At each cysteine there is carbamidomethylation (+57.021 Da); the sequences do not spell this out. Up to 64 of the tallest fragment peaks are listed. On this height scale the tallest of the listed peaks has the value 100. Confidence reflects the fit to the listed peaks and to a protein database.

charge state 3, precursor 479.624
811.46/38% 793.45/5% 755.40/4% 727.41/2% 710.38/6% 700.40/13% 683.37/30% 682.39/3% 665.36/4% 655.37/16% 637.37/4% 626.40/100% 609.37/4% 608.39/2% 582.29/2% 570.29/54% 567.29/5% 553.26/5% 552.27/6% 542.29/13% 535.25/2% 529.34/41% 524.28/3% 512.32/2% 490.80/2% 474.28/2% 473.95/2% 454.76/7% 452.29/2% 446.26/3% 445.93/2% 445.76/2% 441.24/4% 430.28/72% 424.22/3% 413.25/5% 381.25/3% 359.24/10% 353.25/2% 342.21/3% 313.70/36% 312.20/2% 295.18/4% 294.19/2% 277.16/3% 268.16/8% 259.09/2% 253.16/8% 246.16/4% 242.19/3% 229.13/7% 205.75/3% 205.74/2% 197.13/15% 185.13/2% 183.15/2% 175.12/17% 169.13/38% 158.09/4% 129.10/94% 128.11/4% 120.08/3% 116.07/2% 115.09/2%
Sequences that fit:
1) (ac)-LREELKPVALAR, probability 0.99
Modifications: acetylation on the N-terminus
Molecular formula: C64H113N19O18
Theoretical neutral mass: 1435.8511 Da
Intensity explained: 77%
Bonds covered: 10 of 11
From protein: Lipoamide acyltransferase component of branched-chain alpha-keto acid dehydrogenase complex, mitochondrial (Dbt, P53395)
Protein's organism: Mus musculus
Neutral mass: 1435.850 Da
Peak assignments: 175.12 [y1], 246.16 [y2], 359.24 [y3], 430.28 [y4], 529.34 [y5], 626.40 [y6], 313.70 [y6++], 312.20 [b2], 441.24 [b3], 570.29 [b4], 683.37 [b5], 811.46 [b6], 454.76 [b7++], 158.09 [y1-NH3], 229.13 [y2-NH3], 342.21 [y3-NH3], 512.32 [y5-NH3], 609.37 [y6-NH3], 294.19 [b2-H2O], 295.18 [b2-NH3], 424.22 [b3-NH3], 552.27 [b4-H2O], 553.26 [b4-NH3], 665.36 [b5-H2O], 793.45 [b6-H2O], 445.76 [b7-H2O++], 128.11 [a1], 413.25 [a3], 542.29 [a4], 655.37 [a5], 473.95 [precursor-NH3+++], 169.13 [int. PV-CO], 185.13 [int. AL], 197.13 [int. PV], 242.19 [int. LK], 259.09 [int. EE], 268.16 [int. PVA], 381.25 [int. PVAL], 452.29 [int. PVALA], 474.28 [precursor-NH3+++ iso1]

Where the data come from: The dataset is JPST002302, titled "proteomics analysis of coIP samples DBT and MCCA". Source organism: Mus musculus. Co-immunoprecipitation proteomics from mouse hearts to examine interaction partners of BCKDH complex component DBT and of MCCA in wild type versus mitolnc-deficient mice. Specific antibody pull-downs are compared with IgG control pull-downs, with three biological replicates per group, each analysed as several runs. Sample conditions: treatment: anti-DBT antibody pull-down. The protease used was trypsin. Run on Q Exactive, fragmented with HCD.